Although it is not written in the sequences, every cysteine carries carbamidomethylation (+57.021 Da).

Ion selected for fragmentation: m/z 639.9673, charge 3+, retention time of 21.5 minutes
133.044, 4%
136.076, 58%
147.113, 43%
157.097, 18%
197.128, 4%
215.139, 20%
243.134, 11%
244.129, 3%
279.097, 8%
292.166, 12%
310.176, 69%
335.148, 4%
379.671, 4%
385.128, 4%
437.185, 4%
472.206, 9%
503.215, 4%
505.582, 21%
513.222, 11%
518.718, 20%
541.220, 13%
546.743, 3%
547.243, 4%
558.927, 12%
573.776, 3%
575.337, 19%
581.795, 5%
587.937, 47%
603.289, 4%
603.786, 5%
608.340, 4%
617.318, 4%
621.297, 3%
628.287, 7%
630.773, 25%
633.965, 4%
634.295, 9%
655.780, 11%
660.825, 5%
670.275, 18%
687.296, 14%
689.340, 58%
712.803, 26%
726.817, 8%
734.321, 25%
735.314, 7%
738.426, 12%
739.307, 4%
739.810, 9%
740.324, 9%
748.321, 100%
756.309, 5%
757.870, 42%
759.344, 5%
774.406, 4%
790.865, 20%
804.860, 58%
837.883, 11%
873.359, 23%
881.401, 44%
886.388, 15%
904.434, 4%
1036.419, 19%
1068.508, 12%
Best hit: GVSCHGSAPERGDNAIYK
Probability: 0.99
Mods: only the fixed ones; Molecular formula: C79H124N26O28S; Residues whose order the peaks leave open: G1-V2, P9-D13
Marked peaks:
133.044: imm(C(cam))
136.076: imm(Y)
147.113: y1
157.097: b2
244.129: b3
292.166: y2-H2O
310.176: y2
385.128: SCH internal
513.222: a5
541.220: b5
558.927: y15³⁺
581.795: y10²⁺
587.937: y16³⁺
608.340: y5
617.318: y11²⁺
633.965: precursor-H2O³⁺
634.295: precursor-NH3³⁺
655.780: b13²⁺
660.825: y12²⁺
689.340: y13²⁺
712.803: b14²⁺
739.810: b15-NH3²⁺
748.321: b15²⁺
756.309: b8
757.870: y14²⁺
804.860: b16²⁺
837.883: y15²⁺
881.401: y16²⁺
886.388: b17²⁺

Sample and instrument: Peptides were produced with trypsin as the protease.